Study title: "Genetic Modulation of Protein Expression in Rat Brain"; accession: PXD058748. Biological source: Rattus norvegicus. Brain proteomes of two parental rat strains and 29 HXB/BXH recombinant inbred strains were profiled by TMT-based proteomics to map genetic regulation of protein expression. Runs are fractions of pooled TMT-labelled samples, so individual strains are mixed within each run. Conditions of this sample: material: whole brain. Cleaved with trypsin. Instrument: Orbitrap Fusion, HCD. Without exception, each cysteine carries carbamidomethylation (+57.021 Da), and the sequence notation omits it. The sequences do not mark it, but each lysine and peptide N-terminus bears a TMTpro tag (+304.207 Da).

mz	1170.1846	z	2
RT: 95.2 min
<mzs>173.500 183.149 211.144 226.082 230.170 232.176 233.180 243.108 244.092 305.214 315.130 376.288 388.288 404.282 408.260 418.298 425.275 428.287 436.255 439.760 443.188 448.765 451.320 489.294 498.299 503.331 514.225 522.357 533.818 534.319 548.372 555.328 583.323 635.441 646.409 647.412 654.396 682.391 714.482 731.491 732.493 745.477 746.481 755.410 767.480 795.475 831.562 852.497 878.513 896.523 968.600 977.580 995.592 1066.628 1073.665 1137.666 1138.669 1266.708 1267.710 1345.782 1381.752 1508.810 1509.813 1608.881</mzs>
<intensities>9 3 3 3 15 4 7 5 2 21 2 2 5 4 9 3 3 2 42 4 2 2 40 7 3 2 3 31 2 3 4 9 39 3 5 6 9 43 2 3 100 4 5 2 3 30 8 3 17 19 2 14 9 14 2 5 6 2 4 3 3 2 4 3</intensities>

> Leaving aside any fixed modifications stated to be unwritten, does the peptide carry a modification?
No, nothing to report.

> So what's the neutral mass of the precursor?
2338.355 Da, obtained as 2 × (m/z − 1.00728).

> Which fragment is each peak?
451.320 y1; 522.357 y2; 635.441 y3; 732.493 y4; 831.562 y5; 1073.665 y7; 436.255 b1; 583.323 b2; 682.391 b3; 795.475 b4; 896.523 b5; 995.592 b6; 1066.628 b7; 1137.666 b8; 1266.708 b9; 1508.810 b11; 714.482 y4-H2O; 878.513 b5-H2O; 977.580 b6-H2O; 408.260 a1; 555.328 a2; 654.396 a3; 767.480 a4; 183.149 internal PL-CO; 211.144 internal PL; 226.082 internal EN-H2O; 243.108 internal NQ; 244.092 internal EN; 315.130 internal AEN; 443.188 internal AENQ; 305.214 intact tag; 1138.669 b8 isotope; 1509.813 b11 isotope

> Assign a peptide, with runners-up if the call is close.
1) MFVLTVAAENQVPLAK [0.99]

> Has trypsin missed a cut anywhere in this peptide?
No site was missed.

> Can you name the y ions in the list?
y1, y2, y3, y4, y5 and y7.

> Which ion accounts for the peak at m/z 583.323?
m/z 583.323 corresponds to b2, i.e. the first 2 residues (MF), charge 1+.

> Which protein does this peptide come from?
Cadherin-2 (Cdh2, Q9Z1Y3), residues 457 to 472.